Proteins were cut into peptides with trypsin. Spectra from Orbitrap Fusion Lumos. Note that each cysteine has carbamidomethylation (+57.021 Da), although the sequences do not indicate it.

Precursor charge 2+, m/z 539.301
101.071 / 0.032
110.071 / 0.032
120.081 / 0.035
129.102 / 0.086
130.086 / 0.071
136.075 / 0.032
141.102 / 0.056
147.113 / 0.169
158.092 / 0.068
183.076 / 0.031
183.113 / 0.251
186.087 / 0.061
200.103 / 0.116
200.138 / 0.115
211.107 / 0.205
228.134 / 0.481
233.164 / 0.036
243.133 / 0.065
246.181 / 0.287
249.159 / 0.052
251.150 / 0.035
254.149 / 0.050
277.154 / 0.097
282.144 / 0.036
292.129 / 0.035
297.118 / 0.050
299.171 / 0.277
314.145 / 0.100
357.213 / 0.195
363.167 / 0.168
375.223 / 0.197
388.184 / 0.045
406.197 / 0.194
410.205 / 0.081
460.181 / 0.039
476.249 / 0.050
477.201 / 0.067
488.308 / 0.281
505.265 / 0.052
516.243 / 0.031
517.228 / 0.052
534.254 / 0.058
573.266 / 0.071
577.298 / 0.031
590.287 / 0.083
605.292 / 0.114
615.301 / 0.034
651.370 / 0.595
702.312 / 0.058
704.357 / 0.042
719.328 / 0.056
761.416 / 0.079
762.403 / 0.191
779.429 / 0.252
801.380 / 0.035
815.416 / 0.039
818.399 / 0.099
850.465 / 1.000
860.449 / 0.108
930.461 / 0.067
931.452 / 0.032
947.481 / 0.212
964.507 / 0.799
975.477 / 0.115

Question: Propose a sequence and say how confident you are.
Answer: INAQYLEVK
Est. probability: 0.99

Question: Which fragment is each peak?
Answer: 850.465 -> y7; 964.507 -> y8; 651.370 -> y5; 228.134 -> b2; 246.181 -> y2; 488.308 -> y4; 299.171 -> b3; 779.429 -> y6; 947.481 -> y8-NH3; 211.107 -> b2-NH3; 375.223 -> y3; 357.213 -> y3-H2O; 406.197 -> YLE internal; 762.403 -> y6-NH3; 147.113 -> y1; 363.167 -> AQY internal; 200.103 -> AQ internal; 200.138 -> a2; 314.145 -> NAQ internal; 277.154 -> YL internal; 129.102 -> y1-H2O; 590.287 -> b5; 410.205 -> b4-NH3; 761.416 -> y6-H2O; 573.266 -> b5-NH3; 130.086 -> y1-NH3; 158.092 -> NA-CO internal; 243.133 -> LE internal; 186.087 -> NA internal; 534.254 -> QYLE internal; 505.265 -> YLEV internal; 249.159 -> YL-CO internal; 476.249 -> AQYL internal; 388.184 -> YLE-H2O internal; 282.144 -> b3-NH3; 292.129 -> QY internal; 136.075 -> imm Y; 101.071 -> imm Q

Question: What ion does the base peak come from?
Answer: The ion y7 gives the peak at m/z 850.465; it corresponds to the last 7 residues (AQYLEVK), charge 1+.